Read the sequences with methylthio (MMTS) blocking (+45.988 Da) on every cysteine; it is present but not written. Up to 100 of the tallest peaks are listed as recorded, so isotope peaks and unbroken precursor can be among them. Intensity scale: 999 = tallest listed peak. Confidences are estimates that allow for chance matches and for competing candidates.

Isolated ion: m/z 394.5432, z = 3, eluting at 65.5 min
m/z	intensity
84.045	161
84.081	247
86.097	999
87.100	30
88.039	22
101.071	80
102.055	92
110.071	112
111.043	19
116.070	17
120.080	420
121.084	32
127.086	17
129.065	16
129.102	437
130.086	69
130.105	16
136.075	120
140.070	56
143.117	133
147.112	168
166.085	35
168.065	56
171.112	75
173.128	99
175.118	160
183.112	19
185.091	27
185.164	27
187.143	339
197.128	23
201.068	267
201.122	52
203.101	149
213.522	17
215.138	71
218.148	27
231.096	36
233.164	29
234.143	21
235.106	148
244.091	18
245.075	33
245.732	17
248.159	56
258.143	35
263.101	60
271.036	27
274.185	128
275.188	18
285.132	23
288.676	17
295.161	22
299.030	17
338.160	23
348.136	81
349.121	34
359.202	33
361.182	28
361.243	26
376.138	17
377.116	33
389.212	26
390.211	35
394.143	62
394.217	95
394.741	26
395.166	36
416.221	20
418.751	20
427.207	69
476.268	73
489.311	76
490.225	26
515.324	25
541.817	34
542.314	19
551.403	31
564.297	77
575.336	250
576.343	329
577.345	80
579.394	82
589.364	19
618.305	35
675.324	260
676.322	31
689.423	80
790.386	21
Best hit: TEDFISSVKR, very high, 98%
Mods: none; Molecular formula: C51H84N14O18; Explained intensity: 40%; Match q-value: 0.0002; Organism: Saccharomyces cerevisiae; Stretches of unproven order: T1-E2, S7-K9
Fragment matches:
84.045 → Imm-E-H2O
84.081 → Imm-K-NH3
86.097 → Imm-L/I
87.100 → Imm-L/I 13C
88.039 → Imm-D
102.055 → Imm-E
120.080 → Imm-F
121.084 → Imm-F 13C
175.118 → y1
203.101 → a2
231.096 → b2
288.676 → y5(2+)
418.751 → y7(2+)
476.268 → y8(2+)
489.311 → y4
576.343 → y5
577.345 → y5 13C
689.423 → y6

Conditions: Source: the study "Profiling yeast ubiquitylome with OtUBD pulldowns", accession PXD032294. The specimen is from Saccharomyces cerevisiae. Conditions of this sample: material: whole cell lysate, affinity pulldown eluate; medium: YPD; time: mid-exponential phase. Cleaved with trypsin. Instrument | Q Exactive.